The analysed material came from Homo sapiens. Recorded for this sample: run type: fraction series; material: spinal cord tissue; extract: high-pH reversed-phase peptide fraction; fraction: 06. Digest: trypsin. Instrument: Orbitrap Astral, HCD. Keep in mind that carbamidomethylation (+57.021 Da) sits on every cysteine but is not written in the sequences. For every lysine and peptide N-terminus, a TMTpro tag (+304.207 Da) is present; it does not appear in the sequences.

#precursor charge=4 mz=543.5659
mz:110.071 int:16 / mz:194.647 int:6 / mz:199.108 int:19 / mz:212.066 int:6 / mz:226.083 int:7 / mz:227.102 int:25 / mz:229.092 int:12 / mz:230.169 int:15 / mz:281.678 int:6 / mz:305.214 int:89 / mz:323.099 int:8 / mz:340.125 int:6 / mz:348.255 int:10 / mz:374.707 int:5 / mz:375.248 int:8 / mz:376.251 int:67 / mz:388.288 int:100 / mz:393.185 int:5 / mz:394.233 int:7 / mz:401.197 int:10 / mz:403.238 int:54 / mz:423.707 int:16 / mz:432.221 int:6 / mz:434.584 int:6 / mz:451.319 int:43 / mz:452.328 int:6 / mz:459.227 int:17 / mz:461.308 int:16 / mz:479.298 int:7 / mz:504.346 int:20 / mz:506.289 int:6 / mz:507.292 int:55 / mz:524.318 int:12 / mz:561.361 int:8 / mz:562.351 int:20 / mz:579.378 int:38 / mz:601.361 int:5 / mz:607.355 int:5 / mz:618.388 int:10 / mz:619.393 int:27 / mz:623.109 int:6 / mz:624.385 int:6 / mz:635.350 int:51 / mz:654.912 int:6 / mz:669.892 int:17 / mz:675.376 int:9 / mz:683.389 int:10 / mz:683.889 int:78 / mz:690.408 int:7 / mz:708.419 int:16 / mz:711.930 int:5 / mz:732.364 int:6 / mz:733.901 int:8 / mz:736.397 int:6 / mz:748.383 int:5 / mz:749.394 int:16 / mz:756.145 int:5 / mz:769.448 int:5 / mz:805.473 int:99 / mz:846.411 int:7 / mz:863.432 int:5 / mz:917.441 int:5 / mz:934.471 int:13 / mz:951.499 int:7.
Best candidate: AMQNNAKPEQK
Conf.: very high, 99%
Close rivals: none close
Modifications: only the fixed ones | Molecular formula: C75[13C]21H162N20[15N]6O27S | Matched intensity: 70% | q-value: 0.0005 | Protein match: Proteasomal ubiquitin receptor ADRM1 (ADRM1, Q16186) | Position in protein: 380-390 | Precursor neutral mass: 2170.234 Da | Order taken from the database: none
Peak assignments:
int(PE-CO)	199.108
int(PE)	227.102
int(NN)	229.092
y2-NH3++	281.678
tag ion	305.214
a1	348.255
b1	376.251
y4-H2O++	394.233
y4++	403.238
y1	451.319
a2	479.298
int(AK)	504.346
b2	507.292
y2-NH3	562.351
y2	579.378
a3	607.355
int(NAK)	618.388
y5++	619.393
b3	635.350
y6++	654.912
b7-NH3++	675.376
b7++	683.889
y3-H2O	690.408
y3	708.419
y7++	711.930
b4-NH3	732.364
b4	749.394
y4	805.473
b5-NH3	846.411
b5	863.432
b6-NH3	917.441
b6	934.471